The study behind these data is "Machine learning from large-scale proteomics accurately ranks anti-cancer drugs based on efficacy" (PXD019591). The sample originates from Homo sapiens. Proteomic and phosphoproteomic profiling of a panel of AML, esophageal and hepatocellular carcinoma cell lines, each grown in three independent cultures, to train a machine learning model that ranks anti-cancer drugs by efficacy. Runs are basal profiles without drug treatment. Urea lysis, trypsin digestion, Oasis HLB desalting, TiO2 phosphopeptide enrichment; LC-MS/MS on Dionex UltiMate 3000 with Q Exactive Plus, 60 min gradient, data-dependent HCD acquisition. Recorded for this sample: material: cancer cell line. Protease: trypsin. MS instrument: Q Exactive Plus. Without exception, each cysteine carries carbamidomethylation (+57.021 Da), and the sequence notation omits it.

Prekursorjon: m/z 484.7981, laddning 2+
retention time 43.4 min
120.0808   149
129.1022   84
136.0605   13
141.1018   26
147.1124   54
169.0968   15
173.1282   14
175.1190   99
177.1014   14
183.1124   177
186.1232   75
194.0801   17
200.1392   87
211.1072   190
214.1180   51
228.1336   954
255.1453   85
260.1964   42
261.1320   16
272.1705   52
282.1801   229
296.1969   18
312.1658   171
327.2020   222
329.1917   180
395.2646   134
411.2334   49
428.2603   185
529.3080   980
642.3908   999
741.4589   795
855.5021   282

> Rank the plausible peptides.
LNVITVGPR - 99%

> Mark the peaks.
- 175.1190: y1+
- 186.1232: int(NV-CO)
- 200.1392: a2+
- 211.1072: b2-NH3+
- 214.1180: int(NV)
- 228.1336: b2+
- 255.1453: y2-NH3+
- 272.1705: y2+
- 312.1658: y3-NH3+
- 327.2020: b3+
- 329.1917: y3+
- 411.2334: y4-NH3+
- 428.2603: y4+
- 529.3080: y5+
- 642.3908: y6+
- 741.4589: y7+
- 855.5021: y8+

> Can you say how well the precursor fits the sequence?
The m/z calculates to 484.7980, so the error is +0.2 ppm.

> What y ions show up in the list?
y1, y2, y3, y4, y5, y6, y7 and y8.

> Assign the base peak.
What appears at m/z 642.3908 is y6+, namely the last 6 residues (ITVGPR), charge 1+.